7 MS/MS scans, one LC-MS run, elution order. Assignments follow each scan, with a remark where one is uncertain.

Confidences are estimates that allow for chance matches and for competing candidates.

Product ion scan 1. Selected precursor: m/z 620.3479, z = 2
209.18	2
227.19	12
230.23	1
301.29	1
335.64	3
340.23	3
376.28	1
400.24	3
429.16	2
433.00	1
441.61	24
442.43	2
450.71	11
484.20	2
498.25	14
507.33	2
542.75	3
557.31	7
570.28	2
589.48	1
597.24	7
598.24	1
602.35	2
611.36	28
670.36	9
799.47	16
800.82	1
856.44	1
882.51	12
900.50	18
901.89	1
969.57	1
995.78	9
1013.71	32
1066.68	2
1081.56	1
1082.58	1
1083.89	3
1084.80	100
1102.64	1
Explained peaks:
227.19,y_2 +AH
340.23,y_3 +L
570.28,y_5 +ET
557.31,b_3 +[TMT6plex]-AQQ
670.36,b_4 +I
799.47,b_5 +E
900.50,b_6 +T
1013.71,b_7 +L
1084.80,b_8 +A
209.18,y_2-H2O
882.51,b_6-H2O
1066.68,b_8-H2O
611.36,parent-H2O^2
Call: [TMT6plex]-AQQIETLAH 0.99
Mods: a TMT 6/10/11-plex tag on the N-terminus
Calculated monoisotopic mass: 1238.6822 Da
Mass error: -0.8 ppm
Bonds covered: 6 of 8
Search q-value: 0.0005
Observed mass: 1238.681 Da
Order not fixed by the main ion series: A1-Q3

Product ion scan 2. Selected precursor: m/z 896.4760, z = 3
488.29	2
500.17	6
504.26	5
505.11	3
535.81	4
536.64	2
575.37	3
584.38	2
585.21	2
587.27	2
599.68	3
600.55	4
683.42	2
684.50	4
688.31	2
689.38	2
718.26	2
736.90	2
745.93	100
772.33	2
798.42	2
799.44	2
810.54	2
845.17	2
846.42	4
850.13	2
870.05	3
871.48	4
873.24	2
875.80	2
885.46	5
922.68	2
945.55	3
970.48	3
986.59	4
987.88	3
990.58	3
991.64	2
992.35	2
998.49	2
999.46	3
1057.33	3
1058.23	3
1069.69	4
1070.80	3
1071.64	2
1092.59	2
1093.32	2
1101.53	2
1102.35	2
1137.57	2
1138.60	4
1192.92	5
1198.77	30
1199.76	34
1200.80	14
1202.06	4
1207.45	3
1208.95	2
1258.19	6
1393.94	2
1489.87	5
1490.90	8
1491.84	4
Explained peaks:
504.26,y_4
575.37,y_5 +A
990.58,y_9
1137.57,y_10 +F
1489.87,y_14
845.17,y_16^2 +AQ
684.50,b_4
999.46,b_7 +DAE
1198.77,b_9 +AQ
1057.33,b_18^2
885.46,y_8-H2O
Call: [TMT6plex]-Q[Deamidated]ILVDAEAQPPSAFSSQLADITR 0.55 / [TMT6plex]-QILVDAEAQ[Deamidated]PPSAFSSQLADITR 0.20
Localization is not certain.
Observed mass: 2686.406 Da

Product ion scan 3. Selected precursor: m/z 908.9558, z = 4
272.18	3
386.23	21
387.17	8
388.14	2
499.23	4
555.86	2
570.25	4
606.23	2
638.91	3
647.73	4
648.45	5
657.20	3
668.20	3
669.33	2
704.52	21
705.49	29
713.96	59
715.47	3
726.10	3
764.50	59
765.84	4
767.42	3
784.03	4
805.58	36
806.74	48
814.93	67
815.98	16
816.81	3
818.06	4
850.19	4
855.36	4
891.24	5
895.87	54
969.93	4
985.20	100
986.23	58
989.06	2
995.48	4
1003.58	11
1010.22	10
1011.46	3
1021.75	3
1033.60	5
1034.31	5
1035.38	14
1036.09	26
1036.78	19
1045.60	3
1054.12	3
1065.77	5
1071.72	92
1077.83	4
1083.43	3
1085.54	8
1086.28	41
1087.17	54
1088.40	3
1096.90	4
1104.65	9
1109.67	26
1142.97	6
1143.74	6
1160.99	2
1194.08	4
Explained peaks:
272.18,y_2 +PR
386.23,y_3 +N
499.23,y_4 +I
570.25,y_5 +A
855.36,y_8 +EGV
1085.54,y_10 +TE
1003.58,y_19^2
1054.12,y_20^2 +T
1104.65,y_21^2 +T
1160.99,y_22^2 +I
767.42,b_6
Call: [TMT6plex]-ANPGVVDEVTTITTPGEC[Carbamidomethyl]IGAVVTEEGVAINPR with a calcium ion in place of two protons (+37.947 Da) (unlocalised) 0.40
Observed mass: 3631.794 Da

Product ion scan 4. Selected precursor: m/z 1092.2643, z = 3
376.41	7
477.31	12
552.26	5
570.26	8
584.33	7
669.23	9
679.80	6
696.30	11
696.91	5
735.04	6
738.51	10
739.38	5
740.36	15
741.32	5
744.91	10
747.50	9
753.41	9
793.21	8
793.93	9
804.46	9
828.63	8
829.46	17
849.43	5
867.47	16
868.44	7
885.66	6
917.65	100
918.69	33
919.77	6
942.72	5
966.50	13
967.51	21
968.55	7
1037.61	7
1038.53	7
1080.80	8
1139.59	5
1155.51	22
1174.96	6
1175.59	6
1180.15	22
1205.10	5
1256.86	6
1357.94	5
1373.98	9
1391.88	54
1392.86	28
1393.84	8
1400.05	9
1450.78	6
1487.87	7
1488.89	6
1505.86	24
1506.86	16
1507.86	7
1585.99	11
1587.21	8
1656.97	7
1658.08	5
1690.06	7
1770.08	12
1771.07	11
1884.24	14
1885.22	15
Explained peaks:
376.41,y_1 +K[TMT6plex]
477.31,y_2 +T
738.51,y_4 +W[Trp->Kynurenin]A
867.47,y_5 +E
966.50,y_6 +V
1037.61,y_7 +A
1391.88,y_10 +PEQ
696.30,y_10^2
1505.86,y_11 +N
753.41,y_11^2
1690.06,y_13 +AL
584.33,b_4
747.50,b_5 +Y
804.46,b_6 +G
917.65,b_7 +L
1256.86,b_11
1357.94,b_12 +T
1585.99,b_14 +EV
793.93,b_14^2
1656.97,b_15 +A
1770.08,b_16 +L
885.66,b_16^2
1884.24,b_17 +N
942.72,b_17^2
1155.51,b_21^2
1400.05,b_25^2
849.43,y_5-H2O
1487.87,y_11-H2O
735.04,b_13-H2O^2
739.38,y_4 isotope
868.44,y_5 isotope
918.69,b_7 isotope
1392.86,y_10 isotope
1506.86,y_11 isotope
1658.08,b_15 isotope
1771.07,b_16 isotope
1885.22,b_17 isotope
Call: [TMT6plex]-VLAAYGLPGGQTEVALNPEQAVEW[Trp->Kynurenin]ATK[TMT6plex] 0.80
Observed mass: 3273.771 Da

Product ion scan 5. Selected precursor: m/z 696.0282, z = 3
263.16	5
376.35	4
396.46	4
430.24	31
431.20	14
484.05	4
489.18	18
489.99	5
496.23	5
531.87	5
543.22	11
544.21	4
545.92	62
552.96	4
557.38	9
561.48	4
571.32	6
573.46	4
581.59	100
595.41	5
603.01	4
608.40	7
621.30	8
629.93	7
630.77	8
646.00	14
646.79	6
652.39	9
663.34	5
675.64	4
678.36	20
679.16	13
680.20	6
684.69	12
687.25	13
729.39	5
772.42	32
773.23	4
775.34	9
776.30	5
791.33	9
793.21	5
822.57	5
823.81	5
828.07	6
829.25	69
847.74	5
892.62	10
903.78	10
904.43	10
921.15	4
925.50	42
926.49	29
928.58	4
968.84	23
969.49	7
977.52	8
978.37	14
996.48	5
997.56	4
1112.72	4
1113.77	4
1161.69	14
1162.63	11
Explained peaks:
430.24,y_4
543.22,y_5 +L
729.39,y_6 +W
925.50,y_8 +PV
996.48,y_9 +A
663.34,b_3 +[TMT6plex]-C[Carbamidomethyl]C[Carbamidomethyl]L
791.33,b_4 +Q
489.18,b_6^2 +GE
545.92,b_7^2 +L
1161.69,b_8 +A
581.59,b_8^2
629.93,b_9^2 +P
772.42,b_11^2 +VW
829.25,b_12^2 +L
921.15,b_14^2 +PS
621.30,b_9-H2O^2 or b_9-NH3^2
977.52,b_6 or b_15^2
544.21,y_5 isotope
926.49,y_8 isotope
1162.63,b_8 isotope
Call: [TMT6plex]-C[Carbamidomethyl]C[Carbamidomethyl]LQGELAPVWLPSLN 0.90
Mods: a TMT 6/10/11-plex tag on the N-terminus, carbamidomethylation on C1 and carbamidomethylation on C2
Calculated monoisotopic mass: 2085.0590 Da
Mass error: +1.8 ppm
Bonds covered: 10 of 15
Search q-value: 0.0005
Observed mass: 2085.063 Da
Order not fixed by the main ion series: C1-L3, G5-E6, P13-S14, L15-N16

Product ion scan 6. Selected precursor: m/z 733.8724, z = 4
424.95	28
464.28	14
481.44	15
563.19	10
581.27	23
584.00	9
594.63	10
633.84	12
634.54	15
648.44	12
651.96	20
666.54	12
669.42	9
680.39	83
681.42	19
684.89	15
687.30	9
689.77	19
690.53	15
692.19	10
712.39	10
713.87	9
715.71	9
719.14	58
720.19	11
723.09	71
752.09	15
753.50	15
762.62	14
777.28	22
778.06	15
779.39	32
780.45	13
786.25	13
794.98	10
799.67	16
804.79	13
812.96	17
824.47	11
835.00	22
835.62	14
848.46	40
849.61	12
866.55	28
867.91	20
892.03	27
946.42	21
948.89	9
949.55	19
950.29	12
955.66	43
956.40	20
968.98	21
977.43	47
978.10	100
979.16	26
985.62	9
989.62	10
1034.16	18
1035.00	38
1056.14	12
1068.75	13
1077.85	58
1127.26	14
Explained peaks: nothing assigned
Call: no reliable match
Observed mass: 2931.460 Da

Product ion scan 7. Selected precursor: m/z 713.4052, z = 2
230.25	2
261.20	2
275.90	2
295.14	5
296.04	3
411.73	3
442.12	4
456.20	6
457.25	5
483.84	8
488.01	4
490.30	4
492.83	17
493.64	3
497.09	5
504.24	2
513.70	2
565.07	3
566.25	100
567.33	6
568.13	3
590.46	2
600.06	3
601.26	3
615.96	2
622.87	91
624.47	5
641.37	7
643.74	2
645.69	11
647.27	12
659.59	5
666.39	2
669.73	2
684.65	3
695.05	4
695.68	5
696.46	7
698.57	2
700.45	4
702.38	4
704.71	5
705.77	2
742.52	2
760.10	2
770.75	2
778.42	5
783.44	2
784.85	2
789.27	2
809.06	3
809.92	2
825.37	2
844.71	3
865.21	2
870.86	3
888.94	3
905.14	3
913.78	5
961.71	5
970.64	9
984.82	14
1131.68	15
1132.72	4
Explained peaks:
295.14,y_2 +LY
442.12,y_3 +F
970.64,y_8
666.39,b_4
984.82,b_7 +C[Carbamidomethyl]SA
1131.68,b_8 +F
1132.72,b_8 isotope
Call: [TMT6plex]-ILPLC[Carbamidomethyl]SAFLY 0.90
Mods: a TMT 6/10/11-plex tag on the N-terminus and carbamidomethylation on C5
Calculated monoisotopic mass: 1424.7940 Da
Mass error: +1.3 ppm
Bonds covered: 4 of 9
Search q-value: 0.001
Observed mass: 1424.796 Da
Order not fixed by the main ion series: I1-L2, P3-L4, C5-A7, L9-Y10

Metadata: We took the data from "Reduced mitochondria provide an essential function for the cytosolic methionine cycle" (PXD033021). The specimen is from Paratrimastix pyriformis. Sample conditions: material: cells; tmt channels: differential centrifugation subcellular fractions (LOPIT). Proteins were subjected to digestion with trypsin. Precursors were fragmented using CID; instrument: Orbitrap Fusion. Fragment masses are of low resolution, good to about 0.5 m/z.